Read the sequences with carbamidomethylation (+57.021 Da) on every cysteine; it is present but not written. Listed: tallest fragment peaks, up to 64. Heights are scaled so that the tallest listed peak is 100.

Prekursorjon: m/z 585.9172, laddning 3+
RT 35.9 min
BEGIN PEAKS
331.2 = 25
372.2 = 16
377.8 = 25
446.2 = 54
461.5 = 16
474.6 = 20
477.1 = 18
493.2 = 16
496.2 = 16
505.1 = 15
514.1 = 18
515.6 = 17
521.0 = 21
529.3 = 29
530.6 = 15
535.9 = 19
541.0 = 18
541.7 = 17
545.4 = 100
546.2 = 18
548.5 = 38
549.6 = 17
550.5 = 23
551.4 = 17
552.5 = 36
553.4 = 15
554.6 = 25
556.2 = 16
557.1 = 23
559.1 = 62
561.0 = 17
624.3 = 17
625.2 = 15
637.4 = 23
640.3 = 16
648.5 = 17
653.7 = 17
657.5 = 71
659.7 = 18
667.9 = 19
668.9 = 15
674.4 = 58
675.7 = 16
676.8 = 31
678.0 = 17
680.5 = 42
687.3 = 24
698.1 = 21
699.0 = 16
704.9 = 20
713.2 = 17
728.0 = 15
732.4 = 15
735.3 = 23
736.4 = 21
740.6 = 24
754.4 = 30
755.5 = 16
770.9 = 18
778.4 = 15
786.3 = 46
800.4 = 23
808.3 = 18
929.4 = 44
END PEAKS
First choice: ALYESDENCEVDPSK (99%)
Modified residues: only the fixed ones
Calculated mass: 1754.7305 Da
Precursor error: -0.4 ppm
Bond coverage: 7 of 14
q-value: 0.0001
Neutral mass: 1754.730 Da
Order not shown by the fragments: A1-L2, Y3-E4, S5-E7, N8-C9, P13-K15
Assigned peaks: 331.2: y3+; 446.2: y4+; 541.7: b9++; 545.4: y5+; 546.2: y5+ iso1; 640.3: y11++; 674.4: y6+; 786.3: y13++; 808.3: b7+

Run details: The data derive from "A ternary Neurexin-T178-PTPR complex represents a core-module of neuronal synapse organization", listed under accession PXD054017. The study's record names Mus musculus and Rattus norvegicus. Experimental condition: material: brain membrane fraction; genotype: NRX3 knockout; treatment: affinity purification with anti-NRX3; method: Orbitrap Elite, CID top10. Digestion protease: trypsin. Fragmented by CID. Fragments were measured at unit resolution, so match them within 0.5 m/z.